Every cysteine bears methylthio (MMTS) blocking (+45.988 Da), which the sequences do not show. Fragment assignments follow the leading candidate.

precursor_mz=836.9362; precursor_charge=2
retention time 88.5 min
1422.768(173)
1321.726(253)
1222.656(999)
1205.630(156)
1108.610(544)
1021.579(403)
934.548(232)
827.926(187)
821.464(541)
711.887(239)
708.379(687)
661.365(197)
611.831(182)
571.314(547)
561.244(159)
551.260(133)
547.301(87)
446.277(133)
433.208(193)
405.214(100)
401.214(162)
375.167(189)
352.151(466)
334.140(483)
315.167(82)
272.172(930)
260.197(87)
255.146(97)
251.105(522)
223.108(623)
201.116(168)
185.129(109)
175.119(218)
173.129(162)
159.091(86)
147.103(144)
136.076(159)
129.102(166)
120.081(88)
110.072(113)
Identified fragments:
y1+ +R	175.119
y2+ +P	272.172
y3+ +E	401.214
y5+ +GI	571.314
y6+ +H	708.379
y7+ +L	821.464
y8+ +I	934.548
y9+ +S	1021.579
y10+ +S	1108.610
y11+ +N	1222.656
y11++	611.831
y12+ +V	1321.726
y12++	661.365
y13+ +T	1422.768
y13++	711.887
b2+ +SY	251.105
b3+ +T	352.151
y2-NH3+	255.146
y11-NH3+	1205.630
b3-H2O+	334.140
b4-H2O+	433.208
a2+	223.108
p-H2O++	827.926
int(TVN)	315.167
imm. H	110.072
imm. Y	136.076
Possible peptides:
1) SYTVNSSILHGIEPR (near certain)
Theoretical neutral mass: 1671.8580 Da
Mass error: -0.1 ppm
Matched intensity: 84%
Backbone bonds with an ion: 12 of 14
From protein: Protein phosphatase 6 regulatory subunit 2 (PPP6R2, A0A8V0XL34)
Organism: Gallus gallus
Observed mass: 1671.858 Da
Order not shown by the fragments: S1-Y2, G11-I12

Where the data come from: The sample derives from Gallus gallus. Conditions of this sample: strain: specific-pathogen-free White Leghorn; material: spleen; time: 4 days post-infection. Proteins were cut into peptides with trypsin. MS/MS acquired on Q Exactive.